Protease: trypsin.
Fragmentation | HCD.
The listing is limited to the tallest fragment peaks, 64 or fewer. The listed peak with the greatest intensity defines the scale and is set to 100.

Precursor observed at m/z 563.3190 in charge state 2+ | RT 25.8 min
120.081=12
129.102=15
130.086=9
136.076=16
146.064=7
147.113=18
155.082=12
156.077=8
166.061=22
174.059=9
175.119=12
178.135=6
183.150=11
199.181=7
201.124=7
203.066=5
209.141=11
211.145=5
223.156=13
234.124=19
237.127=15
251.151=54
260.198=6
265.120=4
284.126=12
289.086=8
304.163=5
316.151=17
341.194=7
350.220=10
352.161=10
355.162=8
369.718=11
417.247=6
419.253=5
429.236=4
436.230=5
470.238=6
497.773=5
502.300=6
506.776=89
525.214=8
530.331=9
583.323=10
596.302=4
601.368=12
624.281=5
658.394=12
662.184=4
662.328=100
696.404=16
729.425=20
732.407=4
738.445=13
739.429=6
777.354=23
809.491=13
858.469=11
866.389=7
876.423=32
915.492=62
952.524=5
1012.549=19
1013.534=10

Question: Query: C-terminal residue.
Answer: R (arginine).

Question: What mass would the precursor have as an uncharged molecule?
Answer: 1124.623 Da. Working: subtract the proton mass 1.00728 from the m/z, then multiply by 2.

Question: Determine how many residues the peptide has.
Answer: Length: 10 residues.

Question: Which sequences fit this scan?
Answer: LPGEAQLIER [99%]

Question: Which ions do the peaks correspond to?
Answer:
175.119	y1+
183.150	a2+
211.145	b2+
284.126	internal-PGE
304.163	y2+
355.162	internal-PGEA
417.247	y3+
497.773	y9-H2O++
506.776	y9++
530.331	y4+
596.302	b6+
658.394	y5+
729.425	y6+
858.469	y7+
915.492	y8+
1012.549	y9+
Apparently also in the isolation window: LHVDPENFR (2+), giving b2+ 251.151, b3+ 350.220, y3+ 436.230, y5+ 662.328, y6+ 777.354, y7+ 876.423